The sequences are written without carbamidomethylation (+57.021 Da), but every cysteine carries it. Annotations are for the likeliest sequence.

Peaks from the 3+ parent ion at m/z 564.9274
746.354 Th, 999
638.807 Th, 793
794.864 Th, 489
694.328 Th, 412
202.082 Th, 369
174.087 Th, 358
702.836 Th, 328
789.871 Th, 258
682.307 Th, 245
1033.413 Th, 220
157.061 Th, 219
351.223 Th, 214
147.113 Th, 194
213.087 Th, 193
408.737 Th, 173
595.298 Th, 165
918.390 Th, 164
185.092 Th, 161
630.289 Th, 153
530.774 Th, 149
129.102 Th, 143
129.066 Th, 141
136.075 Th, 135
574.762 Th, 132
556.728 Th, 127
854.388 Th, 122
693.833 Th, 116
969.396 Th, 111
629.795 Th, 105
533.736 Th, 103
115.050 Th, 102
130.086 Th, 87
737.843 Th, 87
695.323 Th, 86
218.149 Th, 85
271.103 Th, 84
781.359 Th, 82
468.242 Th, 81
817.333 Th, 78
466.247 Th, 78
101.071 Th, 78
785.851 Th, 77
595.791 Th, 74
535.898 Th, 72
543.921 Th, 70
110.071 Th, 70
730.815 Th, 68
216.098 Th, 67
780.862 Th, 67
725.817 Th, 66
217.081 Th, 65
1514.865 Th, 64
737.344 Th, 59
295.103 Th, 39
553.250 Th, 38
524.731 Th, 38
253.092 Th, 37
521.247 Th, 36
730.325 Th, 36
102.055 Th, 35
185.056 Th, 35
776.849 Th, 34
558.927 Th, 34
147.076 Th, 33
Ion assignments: Q immonium 101.071, E immonium 102.055, y1-H2O 129.102, y1-NH3 130.086, y1 147.113, a2 174.087, b2-NH3 185.056, b2 202.082, int SQ 216.098, int SE 217.081, b3-H2O 271.103, y5^2 351.223, y6^2 408.737, y7^2 466.247, y8^2 530.774, p-H2O^3 558.927, y9^2 595.298, y10-H2O^2 629.795, y10-NH3^2 630.289, y10^2 638.807, y11-H2O^2 693.833, y11-NH3^2 694.328, y11^2 702.836, y12-H2O^2 737.344, y12-NH3^2 737.843, y12^2 746.354, y13-H2O^2 780.862, y13-NH3^2 781.359, y13^2 789.871
Top candidate: NSSQSEEDDIERRK
ID confidence: 0.90
Mods: none; Error: -6.3 ppm; Bond coverage: 10 of 13; Order not fixed by the main ion series: I10-R13
Probable co-eluting peptide: PDTSM[Oxidation]DSYAK, charge 2, m/z 565.73; its peaks: b2 213.087, y2 218.149, y4 468.242, y7 817.333, y8 918.390, y9 1033.413

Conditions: This one is from Homo sapiens. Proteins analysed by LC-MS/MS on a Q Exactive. Digestion was done with trypsin. The peptide ions were fragmented by HCD.